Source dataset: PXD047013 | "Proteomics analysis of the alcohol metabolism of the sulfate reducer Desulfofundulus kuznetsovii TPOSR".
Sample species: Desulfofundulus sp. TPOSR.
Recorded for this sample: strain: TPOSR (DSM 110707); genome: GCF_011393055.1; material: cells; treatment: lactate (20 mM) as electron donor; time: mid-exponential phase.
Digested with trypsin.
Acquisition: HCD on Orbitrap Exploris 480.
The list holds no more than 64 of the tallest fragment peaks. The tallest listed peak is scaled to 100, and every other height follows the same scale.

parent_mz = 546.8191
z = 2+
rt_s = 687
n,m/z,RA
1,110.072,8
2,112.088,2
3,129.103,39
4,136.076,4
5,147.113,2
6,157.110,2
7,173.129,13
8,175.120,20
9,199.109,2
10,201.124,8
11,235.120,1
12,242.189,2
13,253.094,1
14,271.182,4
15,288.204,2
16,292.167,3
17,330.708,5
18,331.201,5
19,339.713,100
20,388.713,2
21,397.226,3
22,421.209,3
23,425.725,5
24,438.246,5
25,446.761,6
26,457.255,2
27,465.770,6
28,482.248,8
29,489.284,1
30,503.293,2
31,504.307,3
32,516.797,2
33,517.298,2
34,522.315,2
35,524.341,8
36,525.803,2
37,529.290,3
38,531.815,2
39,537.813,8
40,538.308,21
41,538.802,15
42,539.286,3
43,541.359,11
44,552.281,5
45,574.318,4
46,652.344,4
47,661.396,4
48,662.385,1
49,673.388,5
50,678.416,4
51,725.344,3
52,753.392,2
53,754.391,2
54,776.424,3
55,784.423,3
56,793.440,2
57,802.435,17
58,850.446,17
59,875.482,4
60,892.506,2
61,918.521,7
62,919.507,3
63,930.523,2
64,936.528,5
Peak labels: 110.072 [immonium H], 112.088 [immonium R-NH3], 157.110 [y1-H2O], 173.129 [a2], 175.120 [y1], 201.124 [b2], 235.120 [int(HP)], 253.094 [int(DH)], 271.182 [y4^2], 331.201 [y5-NH3^2], 339.713 [y5^2], 388.713 [y6-NH3^2], 397.226 [y6^2], 438.246 [y7-NH3^2], 446.761 [y7^2], 504.307 [int(HPLR)], 537.813 [p-H2O^2], 538.308 [p-NH3^2], 541.359 [y4], 552.281 [b5], 661.396 [y5-NH3], 678.416 [y5], 776.424 [y6-NH3], 793.440 [y6], 875.482 [y7-NH3], 892.506 [y7], 918.521 [b8]
Rank 1: SIVDHPLRR
Confidence: 99%
Alternative assignments: none found
Calculated monoisotopic mass: 1091.6200 Da
Precursor error: +3.4 ppm
Intensity explained: 57%
Bond coverage: 5 of 8
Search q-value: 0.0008
Source protein: Fumarate hydratase subunit alpha (SAMN02745219_00424, A0A1M6BKT2)
Residues whose order the peaks leave open: S1-I2, P6-R8